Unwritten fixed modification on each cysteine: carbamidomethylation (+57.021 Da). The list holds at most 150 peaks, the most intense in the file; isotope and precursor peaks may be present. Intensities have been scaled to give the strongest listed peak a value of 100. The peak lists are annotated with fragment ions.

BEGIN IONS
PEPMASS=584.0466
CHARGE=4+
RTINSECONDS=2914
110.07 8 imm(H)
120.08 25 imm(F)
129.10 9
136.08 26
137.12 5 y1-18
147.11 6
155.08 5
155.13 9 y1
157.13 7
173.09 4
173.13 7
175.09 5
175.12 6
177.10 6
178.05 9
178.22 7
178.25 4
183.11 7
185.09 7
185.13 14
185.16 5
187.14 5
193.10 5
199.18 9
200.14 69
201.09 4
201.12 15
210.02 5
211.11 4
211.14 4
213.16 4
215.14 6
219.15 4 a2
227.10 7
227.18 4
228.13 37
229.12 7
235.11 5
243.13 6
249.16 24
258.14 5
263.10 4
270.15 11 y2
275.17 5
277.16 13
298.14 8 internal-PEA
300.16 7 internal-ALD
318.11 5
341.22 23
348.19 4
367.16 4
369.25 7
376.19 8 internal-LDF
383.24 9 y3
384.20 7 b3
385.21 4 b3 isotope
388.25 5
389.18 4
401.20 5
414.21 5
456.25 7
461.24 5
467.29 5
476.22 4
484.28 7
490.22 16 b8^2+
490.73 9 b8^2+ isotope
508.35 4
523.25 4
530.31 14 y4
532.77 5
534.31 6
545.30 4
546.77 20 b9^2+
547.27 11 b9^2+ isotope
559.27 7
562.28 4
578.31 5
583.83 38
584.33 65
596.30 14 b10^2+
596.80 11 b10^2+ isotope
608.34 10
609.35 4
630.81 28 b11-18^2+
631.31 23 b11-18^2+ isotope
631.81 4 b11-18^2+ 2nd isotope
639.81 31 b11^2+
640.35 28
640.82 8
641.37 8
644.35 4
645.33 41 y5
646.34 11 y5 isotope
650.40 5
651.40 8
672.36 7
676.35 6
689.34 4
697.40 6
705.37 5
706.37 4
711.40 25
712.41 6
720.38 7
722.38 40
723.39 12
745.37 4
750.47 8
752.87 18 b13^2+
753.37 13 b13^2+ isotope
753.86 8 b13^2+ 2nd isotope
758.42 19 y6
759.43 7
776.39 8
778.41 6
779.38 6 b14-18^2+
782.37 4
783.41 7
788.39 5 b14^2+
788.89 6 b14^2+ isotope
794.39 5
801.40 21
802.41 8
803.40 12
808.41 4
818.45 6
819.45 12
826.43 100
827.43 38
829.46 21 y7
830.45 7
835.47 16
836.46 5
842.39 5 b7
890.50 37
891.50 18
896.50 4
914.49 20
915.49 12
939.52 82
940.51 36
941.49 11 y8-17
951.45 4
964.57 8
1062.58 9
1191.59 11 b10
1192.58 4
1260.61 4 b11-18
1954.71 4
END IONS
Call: FVHSENQHLVSPEALDFLDK[Label:13C(6)15N(2)] 99%
PTMs: a heavy SILAC label on K20
Bond coverage: 13 of 19
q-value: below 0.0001
Measured neutral mass: 2332.157 Da
Residues whose order the peaks leave open: F1-H3, S4-Q7, P12-E13

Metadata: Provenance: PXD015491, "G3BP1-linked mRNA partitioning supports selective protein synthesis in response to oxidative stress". The sample is from Homo sapiens. Conditions of this sample: strain: PC-3; material: cells; extract: streptavidin pull-down of APEX-biotinylated proteins; silac mix: light empty-vector APEX control and heavy APEX-G3BP1. Proteolysis was carried out with trypsin. The fragmentation method was HCD, and the measurements were made on Orbitrap Fusion Lumos.